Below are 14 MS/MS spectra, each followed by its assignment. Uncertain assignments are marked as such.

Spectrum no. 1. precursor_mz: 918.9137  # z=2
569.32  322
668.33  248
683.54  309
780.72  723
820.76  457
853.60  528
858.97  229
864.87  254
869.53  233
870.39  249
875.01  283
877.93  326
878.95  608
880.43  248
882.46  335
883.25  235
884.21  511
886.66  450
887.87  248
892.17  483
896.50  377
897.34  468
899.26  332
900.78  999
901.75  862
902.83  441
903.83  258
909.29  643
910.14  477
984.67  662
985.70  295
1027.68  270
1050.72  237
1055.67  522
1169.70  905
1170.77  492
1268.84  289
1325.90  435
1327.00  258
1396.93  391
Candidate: NYYAGVNASDVNYSSGR (very high, 99%)
Chemical formula: C78H113N23O29
Peak identities: 1169.70 [y11] | 780.72 [y15²⁺] | 984.67 [y9] | 853.60 [b8] | 1055.67 [y10] | 1170.77 [y11 M+1] | 1325.90 [y13] | 1396.93 [y14] | 569.32 [y5 or b5] | 683.54 [y6] | 985.70 [y9 M+1] | 1268.84 [y12 or b12] | 1027.68 [a10] | 1327.00 [y13 M+1] | 668.33 [b6]

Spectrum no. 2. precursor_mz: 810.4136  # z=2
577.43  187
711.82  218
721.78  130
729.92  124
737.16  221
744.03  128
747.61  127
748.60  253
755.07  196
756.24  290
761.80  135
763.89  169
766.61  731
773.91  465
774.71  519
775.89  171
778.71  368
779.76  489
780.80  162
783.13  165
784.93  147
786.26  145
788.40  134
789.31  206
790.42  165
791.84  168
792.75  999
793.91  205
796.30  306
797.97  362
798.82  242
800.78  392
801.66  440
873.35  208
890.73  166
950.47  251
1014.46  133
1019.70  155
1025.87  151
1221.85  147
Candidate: VVTVTTEEALDWTR (high, 90%)
Chemical formula: C71H114N18O25
Peak identities: 801.66 [parent-H2O²⁺] | 873.35 [y7-NH3] | 577.43 [y4] | 1019.70 [y8]

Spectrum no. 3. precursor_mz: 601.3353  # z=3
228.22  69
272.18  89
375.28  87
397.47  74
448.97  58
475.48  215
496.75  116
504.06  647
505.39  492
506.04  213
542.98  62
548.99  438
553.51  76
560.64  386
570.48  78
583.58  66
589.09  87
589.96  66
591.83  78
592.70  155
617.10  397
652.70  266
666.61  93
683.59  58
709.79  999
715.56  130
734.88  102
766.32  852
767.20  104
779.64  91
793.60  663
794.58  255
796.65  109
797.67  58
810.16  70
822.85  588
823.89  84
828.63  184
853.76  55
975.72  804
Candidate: SALLNALIGRPFADTSR (very high, 99%)
Chemical formula: C79H132N24O24
Peak identities: 709.79 [y13²⁺] | 766.32 [y14²⁺] | 793.60 [y7] | 504.06 [y9²⁺] | 822.85 [y15²⁺] | 505.39 [b10²⁺] | 548.99 [y15³⁺ or y5] | 617.10 [y11²⁺] | 560.64 [y10²⁺] | 652.70 [y12²⁺] | 794.58 [y7 M+1] | 475.48 [y8²⁺] | 496.75 [b10-H2O²⁺ or b10-NH3²⁺] | 796.65 [b8] | 272.18 [b3] | 570.48 [b6] | 553.51 [b6-NH3] | 397.47 [y7²⁺] | 797.67 [b8 M+1] | 683.59 [b7] | 853.76 [b9]

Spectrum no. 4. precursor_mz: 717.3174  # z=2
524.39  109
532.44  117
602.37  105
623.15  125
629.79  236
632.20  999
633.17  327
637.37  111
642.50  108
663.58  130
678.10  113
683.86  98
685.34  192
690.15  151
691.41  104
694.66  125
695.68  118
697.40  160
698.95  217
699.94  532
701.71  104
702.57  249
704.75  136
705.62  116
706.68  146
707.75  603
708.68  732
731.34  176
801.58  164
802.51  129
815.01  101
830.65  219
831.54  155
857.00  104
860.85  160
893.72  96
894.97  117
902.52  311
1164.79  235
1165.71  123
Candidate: GIVDFTNYDDM(+15.99)K (high, 90%)
Chemical formula: C62H92N14O23S
Peak identities: 632.20 [y10²⁺] | 708.68 [parent-H2O²⁺] | 902.52 [y7] | 1164.79 [y9] | 801.58 [y6] | 1165.71 [y9 M+1] | 532.44 [b5] | 524.39 [y4]

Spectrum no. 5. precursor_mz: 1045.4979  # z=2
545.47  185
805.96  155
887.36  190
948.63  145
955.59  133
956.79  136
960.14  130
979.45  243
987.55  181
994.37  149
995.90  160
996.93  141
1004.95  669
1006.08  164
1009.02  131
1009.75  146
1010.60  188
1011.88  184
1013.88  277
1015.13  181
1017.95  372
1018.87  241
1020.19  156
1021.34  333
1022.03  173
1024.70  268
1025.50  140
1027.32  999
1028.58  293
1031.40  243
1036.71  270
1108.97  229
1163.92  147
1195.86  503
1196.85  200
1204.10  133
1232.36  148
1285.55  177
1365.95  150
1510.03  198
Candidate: QM(+15.99)GFTGSGISSDTFIEQIR (high, 90%)
Chemical formula: C89H140N24O32S
Peak identities: 1195.86 [y10] | 1036.71 [parent-H2O²⁺] | 1108.97 [y9] | 1196.85 [y10 M+1] | 1510.03 [y14] | 545.47 [y4] | 1285.55 [b13] | 1365.95 [y12]

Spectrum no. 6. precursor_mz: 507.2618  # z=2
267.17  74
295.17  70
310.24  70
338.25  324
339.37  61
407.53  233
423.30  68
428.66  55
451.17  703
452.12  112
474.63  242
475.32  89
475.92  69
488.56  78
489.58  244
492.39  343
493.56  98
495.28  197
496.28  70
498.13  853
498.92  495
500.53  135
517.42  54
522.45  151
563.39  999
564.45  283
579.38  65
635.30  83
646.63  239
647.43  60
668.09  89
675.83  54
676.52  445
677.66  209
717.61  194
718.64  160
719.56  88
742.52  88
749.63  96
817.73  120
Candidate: (+42.01)-ASHIAGYPR (very high, 99%)
Chemical formula: C45H68N14O13
Peak identities: 563.39 [y5] | 498.13 [parent-H2O²⁺] | 451.17 [y8²⁺ or b4] | 676.52 [y6] | 492.39 [y4] | 338.25 [b3] | 564.45 [y5 M+1] | 407.53 [y7²⁺] | 677.66 [y6 M+1] | 522.45 [b5] | 493.56 [y4 M+1] | 475.32 [y4-NH3] | 742.52 [b7] | 310.24 [a3] | 423.30 [a4] | 579.38 [b6]

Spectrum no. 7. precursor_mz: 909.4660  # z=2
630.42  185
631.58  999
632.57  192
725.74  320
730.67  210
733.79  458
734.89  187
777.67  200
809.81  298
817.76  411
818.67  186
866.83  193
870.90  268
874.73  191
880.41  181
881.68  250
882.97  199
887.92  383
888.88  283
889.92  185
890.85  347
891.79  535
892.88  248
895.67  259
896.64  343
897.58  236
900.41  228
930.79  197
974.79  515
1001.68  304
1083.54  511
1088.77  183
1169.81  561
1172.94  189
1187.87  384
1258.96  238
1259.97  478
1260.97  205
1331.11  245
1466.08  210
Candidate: TYYMSGGQISVPIVFR (high, 90%)
Chemical formula: C84H128N20O23S
Peak identities: 631.58 [y5] | 1169.81 [b11-H2O] | 1259.97 [y12] | 817.76 [y7] | 1187.87 [b11] | 1001.68 [b9] | 730.67 [y6] | 1260.97 [y12 M+1] | 777.67 [y14²⁺] | 930.79 [y8] | 632.57 [y5 M+1] | 1172.94 [y11] | 818.67 [y7 M+1] | 1088.77 [b10]

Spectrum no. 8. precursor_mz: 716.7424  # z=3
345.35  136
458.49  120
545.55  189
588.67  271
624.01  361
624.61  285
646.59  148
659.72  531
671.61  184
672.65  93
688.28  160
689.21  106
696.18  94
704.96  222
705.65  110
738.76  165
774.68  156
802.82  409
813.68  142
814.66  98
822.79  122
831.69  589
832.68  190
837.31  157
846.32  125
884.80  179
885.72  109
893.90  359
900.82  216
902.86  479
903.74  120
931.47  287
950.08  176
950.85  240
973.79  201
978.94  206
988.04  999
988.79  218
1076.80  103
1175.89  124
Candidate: LVQIEHALTAVAAGQTSLGIR (very high, 99%)
Chemical formula: C94H162N28O29
Peak identities: 988.04 [b20²⁺] | 831.69 [y8] | 659.72 [b13²⁺] | 902.86 [b18²⁺] | 802.82 [b16²⁺] | 624.01 [b12²⁺] | 893.90 [b18-H2O²⁺] | 931.47 [b19²⁺] | 588.67 [b11²⁺] | 978.94 [b20-H2O²⁺] | 973.79 [y10] | 832.68 [y8 M+1] | 545.55 [y5] | 688.28 [b14²⁺] | 837.31 [b17-H2O²⁺] | 774.68 [y7] | 646.59 [y6] | 813.68 [y8-H2O] | 345.35 [y3] | 846.32 [b17²⁺] | 1175.89 [b11] | 458.49 [y4] | 1076.80 [b10]

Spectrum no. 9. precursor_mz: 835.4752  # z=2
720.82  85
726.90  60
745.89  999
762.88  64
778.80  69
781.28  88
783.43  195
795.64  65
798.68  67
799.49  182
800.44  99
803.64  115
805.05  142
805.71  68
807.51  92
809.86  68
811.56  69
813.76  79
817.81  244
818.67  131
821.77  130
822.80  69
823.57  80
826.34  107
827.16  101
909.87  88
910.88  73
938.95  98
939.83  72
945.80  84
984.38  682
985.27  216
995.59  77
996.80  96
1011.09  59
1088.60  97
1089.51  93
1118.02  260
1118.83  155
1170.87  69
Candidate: ALVDTSSSPLVAALPTK (moderate, 70%); else other (very low, 30%)
Peak identities: 826.34 [parent-H2O²⁺] | 996.80 [y10] | 1170.87 [y12] | 795.64 [y8-NH3]

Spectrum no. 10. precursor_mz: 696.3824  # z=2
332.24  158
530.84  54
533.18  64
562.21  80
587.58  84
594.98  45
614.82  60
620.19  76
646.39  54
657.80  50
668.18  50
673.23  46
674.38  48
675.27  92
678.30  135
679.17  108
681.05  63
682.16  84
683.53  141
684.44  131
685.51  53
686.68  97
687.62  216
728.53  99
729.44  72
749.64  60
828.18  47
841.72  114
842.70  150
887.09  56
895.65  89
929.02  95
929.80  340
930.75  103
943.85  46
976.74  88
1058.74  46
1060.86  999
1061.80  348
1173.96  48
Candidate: M(+15.99)ALPTIEQVFVK (high, 85%); else other (very low, 15%)
Chemical formula: C64H106N14O18S
Peak identities: 1060.86 [y9] | 1061.80 [y9 M+1] | 687.62 [parent-H2O²⁺] | 332.24 [b3] | 587.58 [y10²⁺] | 749.64 [y6] | 530.84 [y9²⁺]

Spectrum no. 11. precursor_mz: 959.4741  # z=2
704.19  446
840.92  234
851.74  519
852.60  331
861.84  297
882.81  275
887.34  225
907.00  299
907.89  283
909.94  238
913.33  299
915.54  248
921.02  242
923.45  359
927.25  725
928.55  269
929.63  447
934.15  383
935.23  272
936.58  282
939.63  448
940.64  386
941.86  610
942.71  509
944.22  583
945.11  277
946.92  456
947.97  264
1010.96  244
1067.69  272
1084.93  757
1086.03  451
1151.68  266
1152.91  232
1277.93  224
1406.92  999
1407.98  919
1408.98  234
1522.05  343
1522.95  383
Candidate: LAIVDPASGDQPLYSEDK (high, 90%)
Chemical formula: C84H132N20O31
Peak identities: 1406.92 [y13] | 1407.98 [y13 M+1] | 851.74 [y7] | 939.63 [b10] | 704.19 [y13²⁺] | 1522.95 [y14 M+1] | 1522.05 [y14] | 852.60 [y7 M+1] | 1067.69 [b11] | 1151.68 [y10] | 1277.93 [b13]

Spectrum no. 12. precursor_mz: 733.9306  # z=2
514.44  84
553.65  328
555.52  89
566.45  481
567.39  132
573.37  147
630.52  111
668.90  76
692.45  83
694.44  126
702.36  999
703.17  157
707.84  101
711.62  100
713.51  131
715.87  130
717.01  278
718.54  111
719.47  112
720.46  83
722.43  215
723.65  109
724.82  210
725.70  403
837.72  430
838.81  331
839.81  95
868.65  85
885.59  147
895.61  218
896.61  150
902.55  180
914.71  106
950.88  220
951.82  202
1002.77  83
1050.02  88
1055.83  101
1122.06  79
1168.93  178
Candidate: M(+15.99)AQAVLPIIKPGGR (high, 90%)
Chemical formula: C65H115N19O17S
Peak identities: 837.72 [y8] | 950.88 [y9] | 630.52 [b6] | 1050.02 [y10] | 514.44 [y5]

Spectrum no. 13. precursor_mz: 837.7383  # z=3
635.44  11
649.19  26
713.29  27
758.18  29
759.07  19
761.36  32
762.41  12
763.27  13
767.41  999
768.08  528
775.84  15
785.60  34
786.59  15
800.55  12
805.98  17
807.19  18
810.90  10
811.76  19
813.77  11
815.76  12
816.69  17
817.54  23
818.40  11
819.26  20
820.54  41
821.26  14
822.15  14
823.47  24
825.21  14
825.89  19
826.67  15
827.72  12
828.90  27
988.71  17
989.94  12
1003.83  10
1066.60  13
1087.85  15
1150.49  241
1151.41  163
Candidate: IVPADDTEFVKPGGGGADPEAPESR (high, 90%)
Chemical formula: C108H167N29O40
Peak identities: 767.41 [y23³⁺] | 1150.49 [y23²⁺] | 785.60 [y7] | 713.29 [y15²⁺] | 649.19 [y14²⁺] | 823.47 [b8-H2O] | 786.59 [y7 M+1]

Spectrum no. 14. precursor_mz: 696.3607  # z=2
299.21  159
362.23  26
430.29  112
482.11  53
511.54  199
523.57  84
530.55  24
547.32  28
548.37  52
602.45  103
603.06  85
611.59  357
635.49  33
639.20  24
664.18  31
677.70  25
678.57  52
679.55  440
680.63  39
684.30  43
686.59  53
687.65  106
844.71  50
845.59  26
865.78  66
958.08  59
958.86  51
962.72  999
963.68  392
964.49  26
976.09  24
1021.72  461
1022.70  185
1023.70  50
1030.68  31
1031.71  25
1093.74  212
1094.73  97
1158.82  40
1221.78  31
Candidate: AVQMPGLFWGASK (very high, 99%)
Chemical formula: C65H98N16O16S
Peak identities: 962.72 [y9] | 679.55 [b7-H2O] | 963.68 [y9 M+1] | 611.59 [y11²⁺] | 1093.74 [y10] | 299.21 [b3] | 430.29 [b4] | 687.65 [parent-H2O²⁺] | 602.45 [y11-H2O²⁺] | 1094.73 [y10 M+1] | 865.78 [y8] | 482.11 [y9²⁺] | 548.37 [y5] | 678.57 [y6-NH3] | 844.71 [b8] | 1158.82 [b11] | 1030.68 [b9] | 1221.78 [y11] | 362.23 [y4] | 845.59 [b8 M+1] | 677.70 [y6-H2O] | 1031.71 [b9 M+1] | 530.55 [y5-H2O]

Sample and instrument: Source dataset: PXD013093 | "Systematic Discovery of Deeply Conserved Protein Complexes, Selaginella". Origin (species): Selaginella moellendorffii. Peptides were produced with trypsin as the protease. Tandem mass spectra were obtained on Orbitrap Fusion Lumos. The fragment scans are low resolution (about ±0.5 m/z).